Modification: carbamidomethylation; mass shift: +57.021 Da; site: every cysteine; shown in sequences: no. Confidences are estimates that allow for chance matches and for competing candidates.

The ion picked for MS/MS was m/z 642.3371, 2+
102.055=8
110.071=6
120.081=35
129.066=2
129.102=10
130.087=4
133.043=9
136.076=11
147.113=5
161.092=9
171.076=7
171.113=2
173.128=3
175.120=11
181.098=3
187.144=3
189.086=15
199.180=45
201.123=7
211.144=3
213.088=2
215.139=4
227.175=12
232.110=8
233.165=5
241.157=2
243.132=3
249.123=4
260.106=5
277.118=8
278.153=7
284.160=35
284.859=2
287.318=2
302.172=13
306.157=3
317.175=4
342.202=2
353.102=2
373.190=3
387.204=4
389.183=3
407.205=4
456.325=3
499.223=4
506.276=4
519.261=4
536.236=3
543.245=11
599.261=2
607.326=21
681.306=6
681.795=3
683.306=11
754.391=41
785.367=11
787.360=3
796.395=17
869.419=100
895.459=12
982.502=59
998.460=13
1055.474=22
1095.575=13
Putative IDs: {"TSIIDFTVTMR": "99%"}
Mods: none
Molecular formula: C56H94N14O18S
Theoretical neutral mass: 1282.6591 Da
Error: +0.4 ppm
Backbone bonds with an ion: 9 of 10
Measured neutral mass: 1282.660 Da
Order not shown by the fragments: T1-S2
Annotation:
102.055=8 none
110.071=6 none
120.081=35 imm F
129.066=2 none
129.102=10 none
130.087=4 none
133.043=9 none
136.076=11 none
147.113=5 none
161.092=9 a2
171.076=7 b2-H2O
171.113=2 none
173.128=3 SI-CO internal
175.120=11 y1
181.098=3 none
187.144=3 none
189.086=15 b2
199.180=45 none
201.123=7 SI internal
211.144=3 none
213.088=2 none
215.139=4 none
227.175=12 none
232.110=8 none
233.165=5 none
241.157=2 none
243.132=3 none
249.123=4 FT internal
260.106=5 none
277.118=8 none
278.153=7 none
284.160=35 b3-H2O
284.859=2 none
287.318=2 none
302.172=13 b3
306.157=3 y2
317.175=4 none
342.202=2 IID internal
353.102=2 none
373.190=3 none
387.204=4 none
389.183=3 none
407.205=4 y3
456.325=3 none
499.223=4 none
506.276=4 y4
519.261=4 none
536.236=3 none
543.245=11 none
599.261=2 none
607.326=21 y5
681.306=6 none
681.795=3 none
683.306=11 none
754.391=41 y6
785.367=11 none
787.360=3 none
796.395=17 none
869.419=100 y7
895.459=12 none
982.502=59 y8
998.460=13 none
1055.474=22 none
1095.575=13 y9
Likely co-fragmented peptide: IICVLFEEMK/2 at m/z 641.33, with 147.113 is y1, 227.175 is b2, 278.153 is y2, 387.204 is b3, 536.236 is y4, 683.306 is y5, 796.395 is y6, 895.459 is y7

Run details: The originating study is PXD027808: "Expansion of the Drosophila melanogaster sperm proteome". Sample origin: Drosophila melanogaster. The sample: strain: w1118; material: sperm from seminal vesicles; time: 7 days old; medium: cornmeal medium. The protein sample was treated with trypsin for digestion. The mass spectrometer was Q Exactive.